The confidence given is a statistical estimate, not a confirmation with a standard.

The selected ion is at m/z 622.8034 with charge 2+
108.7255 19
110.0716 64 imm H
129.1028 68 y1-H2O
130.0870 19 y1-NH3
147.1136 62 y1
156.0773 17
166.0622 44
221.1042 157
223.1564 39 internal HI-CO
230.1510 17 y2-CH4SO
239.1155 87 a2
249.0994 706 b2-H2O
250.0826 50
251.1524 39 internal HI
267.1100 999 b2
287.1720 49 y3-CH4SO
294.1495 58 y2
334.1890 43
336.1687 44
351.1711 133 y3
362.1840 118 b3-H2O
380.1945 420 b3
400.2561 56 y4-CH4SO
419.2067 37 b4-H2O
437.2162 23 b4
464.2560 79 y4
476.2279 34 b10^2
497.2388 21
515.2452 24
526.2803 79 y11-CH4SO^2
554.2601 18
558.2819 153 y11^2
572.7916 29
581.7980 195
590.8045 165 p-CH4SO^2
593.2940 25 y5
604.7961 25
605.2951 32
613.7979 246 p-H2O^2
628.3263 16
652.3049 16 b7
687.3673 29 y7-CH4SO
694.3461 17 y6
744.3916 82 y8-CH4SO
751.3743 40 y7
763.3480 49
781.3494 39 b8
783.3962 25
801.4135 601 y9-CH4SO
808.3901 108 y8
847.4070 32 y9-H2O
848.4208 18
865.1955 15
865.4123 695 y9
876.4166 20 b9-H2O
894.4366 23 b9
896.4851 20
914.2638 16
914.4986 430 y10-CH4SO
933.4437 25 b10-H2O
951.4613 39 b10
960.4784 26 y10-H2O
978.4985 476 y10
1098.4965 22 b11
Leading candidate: EHIGGGTELGM[Oxidation]K, 99%
Mods: oxidation on M11; Theoretical neutral mass: 1243.5867 Da; Bond coverage: 11 of 11; Protein match: Adenylate kinase (adk, A0A4P6I2T3); Residues: 37-48; Observed mass: 1243.592 Da; Order not fixed by the main ion series: none

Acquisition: Sample details: material: cells; genotype: wild type; treatment: electron donor: methanol; dose: 20 mM; medium: sulfate basal medium with cobalt and vitamin B12; time: mid-exponential phase. The proteins were cleaved with trypsin. Recorded with HCD fragmentation (instrument: Orbitrap Exploris 480).